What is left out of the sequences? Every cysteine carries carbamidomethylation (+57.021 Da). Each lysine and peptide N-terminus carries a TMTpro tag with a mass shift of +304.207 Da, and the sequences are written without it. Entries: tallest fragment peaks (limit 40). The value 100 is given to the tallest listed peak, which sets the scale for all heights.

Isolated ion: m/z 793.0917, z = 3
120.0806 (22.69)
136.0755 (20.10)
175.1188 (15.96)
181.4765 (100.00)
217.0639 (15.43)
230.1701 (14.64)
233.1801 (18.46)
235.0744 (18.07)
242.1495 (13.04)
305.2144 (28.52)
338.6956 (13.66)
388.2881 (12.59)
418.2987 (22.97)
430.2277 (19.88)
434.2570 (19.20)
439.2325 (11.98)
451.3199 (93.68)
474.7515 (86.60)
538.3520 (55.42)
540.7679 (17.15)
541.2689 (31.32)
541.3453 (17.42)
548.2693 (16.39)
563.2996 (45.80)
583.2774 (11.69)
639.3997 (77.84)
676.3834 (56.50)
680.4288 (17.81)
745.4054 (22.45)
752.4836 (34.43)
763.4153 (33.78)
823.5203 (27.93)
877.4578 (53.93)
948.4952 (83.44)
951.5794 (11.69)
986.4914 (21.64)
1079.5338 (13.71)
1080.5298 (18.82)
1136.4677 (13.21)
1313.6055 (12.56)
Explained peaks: 451.32 is y1 | 538.35 is y2 | 639.40 is y3 | 752.48 is y4 | 823.52 is y5 | 951.58 is y6 | 434.26 is b1 | 563.30 is b2 | 676.38 is b3 | 763.42 is b4 | 877.46 is b5 | 948.50 is b6 | 1079.53 is b7 | 1313.61 is b9 | 745.41 is b4-H2O | 217.06 is int(SM[Oxidation]-H2O) | 235.07 is int(SM[Oxidation]) | 242.15 is int(IQ) | 305.21 is cleaved tag
Top hit: EELSNAMSM[Oxidation]IQAITSK - 70%; else EELSNAM[Oxidation]SMIQAITSK - 30%
Observed mass: 2376.253 Da

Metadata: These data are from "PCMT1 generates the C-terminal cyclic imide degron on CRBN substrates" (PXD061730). The study covers Homo sapiens and Mus musculus. The sample: run type: fraction series; material: hippocampus; tmt channels: wild type and Crbn knockout mice (4 each); fraction: 10. Digestion was done with trypsin. Measured on Orbitrap Eclipse (HCD).